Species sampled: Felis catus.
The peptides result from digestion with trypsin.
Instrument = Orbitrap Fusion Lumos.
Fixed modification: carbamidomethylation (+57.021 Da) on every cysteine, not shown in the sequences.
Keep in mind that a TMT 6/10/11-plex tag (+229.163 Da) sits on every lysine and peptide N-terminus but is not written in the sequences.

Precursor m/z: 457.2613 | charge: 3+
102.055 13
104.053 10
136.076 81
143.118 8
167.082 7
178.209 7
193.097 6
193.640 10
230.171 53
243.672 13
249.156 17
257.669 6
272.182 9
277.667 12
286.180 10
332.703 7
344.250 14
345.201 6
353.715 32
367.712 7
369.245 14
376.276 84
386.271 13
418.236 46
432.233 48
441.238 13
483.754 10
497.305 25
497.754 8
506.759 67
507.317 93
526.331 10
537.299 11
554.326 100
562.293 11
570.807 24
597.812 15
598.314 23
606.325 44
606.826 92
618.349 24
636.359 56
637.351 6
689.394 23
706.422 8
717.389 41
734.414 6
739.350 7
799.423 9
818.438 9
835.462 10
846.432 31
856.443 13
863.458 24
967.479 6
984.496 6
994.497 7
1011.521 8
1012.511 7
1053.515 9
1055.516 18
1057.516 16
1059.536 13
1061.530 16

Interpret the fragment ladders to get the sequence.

The precursor appears at m/z 457.2613 with charge 3+; its neutral mass is 1368.762 Da.

In the y series, reading runs from the C-terminus and begins at water plus a proton (19.018):
y1 376.276: +357.258 = K(+229.16)
y2 507.317: +131.041 = M
y3 636.359: +129.042 = E
y4 799.423: +163.064 = Y
y5 856.443: +57.020 = G
y6 984.496: +128.053 = Q
Last y -> MH+ (whole peptide): 385.27 = R with the terminal +229.16

b fragments, read from the N-terminus, starting with one proton (1.007):
b1 386.271: +385.264 = R with the terminal +229.16
b? 734.414: +348.143 = a gap (residues unknown)
b? 863.458: +129.044 = E
b? 994.497: +131.039 = M
From the end of the b ladder to the whole peptide (MH+, less water): 357.26 = K(+229.16)

RQGYEMK matches; calculated mass 1368.759 Da.

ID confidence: confident
Fragment assignments:
| m/z | ion |
|---|---|
| 554.326 | b3-NH3 |
| 507.317 | y2 |
| 376.276 | y1 |
| 136.076 | immonium Y |
| 636.359 | y3 |
| 230.171 | intact tag |
| 432.233 | b5++ |
| 717.389 | b4-NH3 |
| 846.432 | b5-NH3 |
| 497.305 | b2-NH3 |
| 618.349 | y3-H2O |
| 863.458 | b5 |
| 249.156 | b2-NH3++ |
| 386.271 | b1 |
| 856.443 | y5 |
| 102.055 | immonium E |
| 277.667 | b3-NH3++ |
| 483.754 | y6-H2O++ |
| 104.053 | immonium M |
| 835.462 | a5 |
| 193.640 | b1++ |
| 286.180 | b3++ |
| 799.423 | y4 |
| 497.754 | b6++ |
| 706.422 | a4 |
| 994.497 | b6 |
| 367.712 | b4++ |
| 734.414 | b4 |
| 984.496 | y6 |
| 967.479 | y6-NH3 |
| 257.669 | b2++ |